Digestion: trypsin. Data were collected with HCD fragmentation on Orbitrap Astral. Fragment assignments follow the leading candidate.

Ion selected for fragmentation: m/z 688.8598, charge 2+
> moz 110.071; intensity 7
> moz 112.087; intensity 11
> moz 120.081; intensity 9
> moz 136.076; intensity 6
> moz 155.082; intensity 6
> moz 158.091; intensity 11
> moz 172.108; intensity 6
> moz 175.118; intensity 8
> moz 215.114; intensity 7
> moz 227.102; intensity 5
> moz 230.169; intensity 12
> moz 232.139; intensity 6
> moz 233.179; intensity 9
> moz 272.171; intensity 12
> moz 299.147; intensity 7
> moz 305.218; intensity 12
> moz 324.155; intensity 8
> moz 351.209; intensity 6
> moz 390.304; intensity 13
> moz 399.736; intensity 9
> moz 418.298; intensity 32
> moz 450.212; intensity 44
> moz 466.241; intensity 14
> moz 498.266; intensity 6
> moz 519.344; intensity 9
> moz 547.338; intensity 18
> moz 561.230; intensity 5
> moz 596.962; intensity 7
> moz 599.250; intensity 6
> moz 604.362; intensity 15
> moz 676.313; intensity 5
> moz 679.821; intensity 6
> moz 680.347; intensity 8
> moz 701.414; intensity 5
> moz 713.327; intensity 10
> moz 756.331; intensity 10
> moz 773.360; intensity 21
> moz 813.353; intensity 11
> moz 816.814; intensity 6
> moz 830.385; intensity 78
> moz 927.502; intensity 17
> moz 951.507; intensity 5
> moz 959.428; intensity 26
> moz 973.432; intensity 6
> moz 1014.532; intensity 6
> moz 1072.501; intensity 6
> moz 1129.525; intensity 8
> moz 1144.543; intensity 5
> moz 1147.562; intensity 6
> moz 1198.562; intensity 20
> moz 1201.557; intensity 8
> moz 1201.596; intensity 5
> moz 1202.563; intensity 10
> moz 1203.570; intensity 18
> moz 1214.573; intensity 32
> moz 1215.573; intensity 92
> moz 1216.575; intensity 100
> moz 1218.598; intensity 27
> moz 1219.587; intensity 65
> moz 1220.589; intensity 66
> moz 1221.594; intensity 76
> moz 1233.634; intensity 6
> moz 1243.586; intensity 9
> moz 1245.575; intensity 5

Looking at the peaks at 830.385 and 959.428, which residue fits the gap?
The gap comes to 129.043. The residue that fits is glutamate (E), residue mass 129.043.

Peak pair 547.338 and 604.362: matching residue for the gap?
The gap is 57.024, which matches glycine (G), residue mass 57.021.

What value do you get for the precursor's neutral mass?
1375.705 Da, where the mass equals 2 times (m/z − 1.00728).

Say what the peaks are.
y1 at 175.12; y2 at 232.14; y4 at 450.21; y6 at 676.31; y7 at 773.36; y8 at 830.39; y9 at 959.43; b1 at 418.30; b2 at 547.34; b3 at 604.36; b4 at 701.41; b6 at 927.50; b7 at 1014.53; y1-NH3 at 158.09; y2-NH3 at 215.11; y7-NH3 at 756.33; y8-NH3 at 813.35; a1 at 390.30; a2 at 519.34; parent-NH3^2+ at 680.35; PPE internal at 324.16; PPESMG internal at 599.25; R-NH3 immonium at 112.09

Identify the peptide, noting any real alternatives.
[TMTpro]-LEGPPESMGR
Estimated probability: 0.99